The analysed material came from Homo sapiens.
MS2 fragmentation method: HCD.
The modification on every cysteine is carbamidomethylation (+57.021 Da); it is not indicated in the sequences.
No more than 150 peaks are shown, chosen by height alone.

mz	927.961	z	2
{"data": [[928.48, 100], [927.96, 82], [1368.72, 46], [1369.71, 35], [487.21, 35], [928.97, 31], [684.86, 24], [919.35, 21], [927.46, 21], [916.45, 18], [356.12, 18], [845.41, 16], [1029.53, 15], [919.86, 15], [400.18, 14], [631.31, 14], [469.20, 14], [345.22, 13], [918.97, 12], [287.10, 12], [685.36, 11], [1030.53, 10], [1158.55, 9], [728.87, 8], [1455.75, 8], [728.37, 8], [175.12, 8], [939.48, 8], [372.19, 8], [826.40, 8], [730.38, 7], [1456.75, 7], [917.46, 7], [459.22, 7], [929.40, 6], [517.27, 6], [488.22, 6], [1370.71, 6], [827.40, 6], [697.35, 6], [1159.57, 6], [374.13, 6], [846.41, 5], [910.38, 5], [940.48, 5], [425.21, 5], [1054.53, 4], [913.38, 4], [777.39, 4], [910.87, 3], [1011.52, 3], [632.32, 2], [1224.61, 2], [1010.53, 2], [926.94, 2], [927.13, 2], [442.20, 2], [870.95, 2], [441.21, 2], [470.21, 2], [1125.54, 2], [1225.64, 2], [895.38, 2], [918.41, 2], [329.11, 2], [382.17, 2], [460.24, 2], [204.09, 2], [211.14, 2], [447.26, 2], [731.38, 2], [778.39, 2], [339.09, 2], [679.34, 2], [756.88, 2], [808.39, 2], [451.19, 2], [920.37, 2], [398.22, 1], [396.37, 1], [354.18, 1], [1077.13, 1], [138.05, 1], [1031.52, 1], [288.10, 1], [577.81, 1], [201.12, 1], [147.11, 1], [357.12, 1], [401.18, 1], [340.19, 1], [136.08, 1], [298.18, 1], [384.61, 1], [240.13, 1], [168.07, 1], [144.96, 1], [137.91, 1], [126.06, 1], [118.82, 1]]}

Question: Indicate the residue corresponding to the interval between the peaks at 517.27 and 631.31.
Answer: Gap 114.04: asparagine (N), residue mass 114.04.

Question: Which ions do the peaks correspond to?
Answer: 175.12 [y1 +R]; 345.22 [y3 +GL]; 517.27 [y5 +GD]; 631.31 [y6 +N]; 730.38 [y7 +V]; 845.41 [y8 +D]; 916.45 [y9 +A]; 1029.53 [y10 +L]; 1368.72 [y13 +PLE]; 684.86 [y13^2]; 1455.75 [y14 +S]; 728.37 [y14^2]; 870.95 [y17^2 +GDL]; 287.10 [b4]; 400.18 [b5 +L]; 487.21 [b6 +S]; 697.35 [b8 +PL]; 826.40 [b9 +E]; 939.48 [b10 +L]; 1010.53 [b11 +A]; 1125.54 [b12 +D]; 1224.61 [b13 +V]; 1011.52 [y10-H2O]; 382.17 [b5-H2O]; 469.20 [b6-H2O]; 679.34 [b8-H2O]; 808.39 [b9-H2O]; 372.19 [a5]; 459.22 [a6]; 918.97 [p-H2O^2]; 927.96 [p^2]; 201.12 [int(LS)]; 211.14 [int(PL)]; 340.19 [int(PLE)]; 288.10 [b4+i]; 401.18 [b5+i]; 470.21 [b6-H2O+i]; 488.22 [b6+i]; 632.32 [y6+i]; 685.36 [y13^2+i]; 728.87 [y14^2+i]; 731.38 [y7+i]; 827.40 [b9+i]; 846.41 [y8+i]; 917.46 [y9+i]; 940.48 [b10+i]; 1030.53 [y10+i]; 1369.71 [y13+i]; 1370.71 [y13+2i]; 1456.75 [y14+i]

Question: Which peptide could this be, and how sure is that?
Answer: {"GGGDLSPLELADVNGDGLR": "99%"}